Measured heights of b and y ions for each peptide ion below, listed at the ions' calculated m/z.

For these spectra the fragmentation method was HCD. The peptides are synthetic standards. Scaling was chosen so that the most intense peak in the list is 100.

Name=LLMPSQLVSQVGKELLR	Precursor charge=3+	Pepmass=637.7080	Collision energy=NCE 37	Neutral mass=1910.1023
#m/z|интенсивность|отнесение
175.119|15.76|y1
227.175|100.00|b2
288.203|4.93|y2
358.227|3.44|y6 2+
401.287|11.30|y3
407.761|2.11|y7 2+
471.790|1.72|y8 2+
515.306|13.50|y9 2+
530.330|13.57|y4
564.840|11.33|y10 2+
621.382|15.00|y11 2+
658.425|6.73|y5
670.359|0.72|b6
685.412|11.26|y12 2+
715.446|59.03|y6
728.928|29.17|y13 2+
777.454|43.41|y14 2+
814.515|29.08|y7
842.974|10.60|y15 2+
899.516|1.24|y16 2+
942.573|20.02|y8
1029.605|100.00|y9
1128.674|55.08|y10
1241.758|23.99|y11
1369.816|4.57|y12
1456.848|8.31|y13
1553.901|1.31|y14
END

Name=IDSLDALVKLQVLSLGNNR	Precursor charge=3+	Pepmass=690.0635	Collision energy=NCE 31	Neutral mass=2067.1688
#m/z|интенсивность|отнесение
175.119|5.27|y1
229.118|52.20|b2
287.159|1.21|y5 2+
289.162|3.28|y2
316.150|42.26|b3
403.205|8.18|y3
429.234|2.52|b4
460.226|61.62|y4
478.277|0.97|b9 2+
534.819|1.14|b10 2+
544.261|6.73|b5
573.310|31.86|y5
598.848|3.60|b11 2+
615.298|13.79|b6
621.370|34.23|y11 2+
648.382|3.13|b12 2+
660.342|100.00|y6
670.904|25.93|y12 2+
727.446|14.88|y13 2+
762.965|32.13|y14 2+
773.426|60.69|y7
820.478|59.72|y15 2+
827.451|7.51|b8
872.495|35.74|y8
877.020|14.16|y16 2+
920.536|42.55|y17 2+
955.546|4.21|b9
978.050|34.89|y18 2+
1000.553|31.32|y9
1068.630|5.82|b10
1113.637|31.30|y10
1196.688|7.60|b11
1241.732|18.55|y11
1295.757|3.65|b12
1340.801|6.52|y12
1453.885|1.36|y13
END

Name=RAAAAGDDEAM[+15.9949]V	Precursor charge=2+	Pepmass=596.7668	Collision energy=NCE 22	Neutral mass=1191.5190
#m/z|интенсивность|отнесение
118.086|1.77|y1
228.146|0.77|b2
265.122|33.69|y2
299.183|1.91|b3
336.159|9.17|y3
370.220|4.15|b4
429.191|8.30|b9 2+
441.257|5.64|b5
464.710|43.07|b10 2+
465.201|1.00|y4
498.278|1.28|b6
538.227|100.00|b11 2+
580.228|0.67|y5
613.305|3.34|b7
695.255|0.53|y6
728.332|4.05|b8
752.277|2.26|y7
823.314|2.72|y8
857.375|18.01|b9
894.351|1.35|y9
928.412|55.27|b10
965.388|0.85|y10
1075.447|9.03|b11
END

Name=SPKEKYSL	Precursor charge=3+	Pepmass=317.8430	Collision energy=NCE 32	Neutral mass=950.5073
#m/z|интенсивность|отнесение
132.102|80.76|y1
157.097|100.00|b3 2+
185.092|36.94|b2
219.134|38.16|y2
285.666|7.98|b5 2+
313.187|19.42|b3
367.198|47.83|b6 2+
382.197|5.63|y3
432.745|17.58|y7 2+
442.230|31.25|b4
510.292|22.64|y4
570.325|13.64|b5
639.335|19.06|y5
733.388|17.98|b6
767.430|24.15|y6
END

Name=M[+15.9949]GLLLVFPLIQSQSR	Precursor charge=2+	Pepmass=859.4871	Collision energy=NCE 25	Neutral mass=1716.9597
#m/z|интенсивность|отнесение
175.119|0.86|y1
205.064|7.29|b2
262.151|1.55|y2
318.148|36.38|b3
390.210|0.59|y3
431.232|26.22|b4
464.764|0.56|y8 2+
477.242|3.69|y4
538.298|0.74|y9 2+
544.316|33.69|b5
605.300|8.56|y5
643.385|42.07|b6
644.375|8.45|y11 2+
700.917|0.80|y12 2+
718.384|3.92|y6
790.453|21.07|b7
831.468|1.81|y7
928.521|78.56|y8
1000.590|1.45|b9
1075.589|100.00|y9
1113.674|2.94|b10
1174.658|59.77|y10
1241.733|0.73|b11
1287.742|30.47|y11
1400.826|15.48|y12
END

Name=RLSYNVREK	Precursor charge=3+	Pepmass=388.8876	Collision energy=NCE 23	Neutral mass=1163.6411
#m/z|интенсивность|отнесение
147.113|18.70|y1
216.632|0.86|y3 2+
266.166|8.98|y4 2+
270.192|17.70|b2
276.155|2.81|y2
317.669|4.40|b5 2+
323.188|12.56|y5 2+
357.224|100.00|b3
367.203|1.06|b6 2+
404.719|5.03|y6 2+
432.257|39.11|y3
445.254|20.56|b7 2+
448.235|3.76|y7 2+
504.777|2.90|y8 2+
509.775|77.10|b8 2+
520.288|61.33|b4
531.325|40.99|y4
634.331|28.49|b5
645.368|27.98|y5
733.399|1.28|b6
808.431|1.84|y6
895.463|2.89|y7
1008.547|0.79|y8
END